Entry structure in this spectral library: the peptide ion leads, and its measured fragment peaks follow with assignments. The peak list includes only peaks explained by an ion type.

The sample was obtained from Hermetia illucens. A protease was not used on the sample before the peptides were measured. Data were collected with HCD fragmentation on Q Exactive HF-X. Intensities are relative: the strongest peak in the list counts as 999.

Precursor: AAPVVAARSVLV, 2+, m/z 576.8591
86.097	407	imm L/I
115.087	137	a(2)
118.086	86	y(1)
143.082	122	b(2)
169.134	999	internal PV-CO
187.108	236	internal SV
197.129	757	internal PV
231.169	175	y(2)
240.137	145	b(3)
296.196	173	internal PVV
644.409	200	y(6)
715.443	526	y(7)
814.516	795	y(8)
913.579	157	y(9)
1010.629	97	y(10)
Estimated confidence: 0.99

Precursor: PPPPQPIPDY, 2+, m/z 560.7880
84.045	61	imm Q-NH3
86.097	70	imm L/I
136.075	236	imm Y
182.081	218	y(1)
195.113	124	b(2)
297.108	261	y(2)
323.171	153	internal PPQ
376.149	55	y(3)-H2O
394.161	999	y(3)
420.224	248	internal PPPQ
517.278	851	b(5)
533.309	374	internal PPQPI
614.330	99	b(6)
630.361	107	internal PPPQPI
699.420	481	a(7)
727.412	535	b(7)
939.487	66	b(9)
Estimated confidence: 0.99

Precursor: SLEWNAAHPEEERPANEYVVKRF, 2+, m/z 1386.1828
322.189	46	y(2)
549.348	29	y(4)
701.326	25	b(6)
772.363	31	b(7)
811.485	173	y(6)
881.426	65	a(8)
909.423	204	b(8)
931.969	52	y(15)++
992.000	24	y(16)-NH3++
1000.504	76	y(16)++
1036.017	39	y(17)++
1071.542	75	y(18)++
1112.013	30	b(19)++
1128.570	23	y(19)++
1135.521	80	b(10)
1161.534	30	b(20)++
1221.607	345	y(20)++
1222.639	192	y(10)
1225.592	37	b(21)++
1264.557	151	b(11)
1294.622	29	b(22)-H2O++
1295.145	54	b(22)-NH3++
1303.633	177	b(22)++
1377.180	169	p-H2O++
1377.665	999	p-NH3++
1393.600	92	b(12)
1490.783	28	y(12)-NH3
1507.804	151	y(12)
1549.709	82	b(13)
1619.840	26	y(13)-NH3
1636.856	66	y(13)
1845.922	146	y(15)-NH3
1862.958	63	y(15)
1960.879	102	b(17)
1982.967	31	y(16)-NH3
2450.172	28	b(21)
Estimated confidence: 0.99

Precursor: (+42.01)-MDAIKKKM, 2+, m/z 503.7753
84.081	753	imm K-NH3
86.097	999	imm L/I
88.040	92	imm D
104.053	651	imm M
146.064	973	a(1)
150.059	222	y(1)
174.058	699	b(1)
278.154	242	y(2)
289.085	469	b(2)
359.736	151	y(6)++
360.120	312	b(3)
406.249	205	y(3)
417.250	157	y(7)++
429.250	139	b(7)++
534.345	222	y(4)
647.429	118	y(5)
718.469	90	y(6)
833.487	148	y(7)
Estimated confidence: 0.99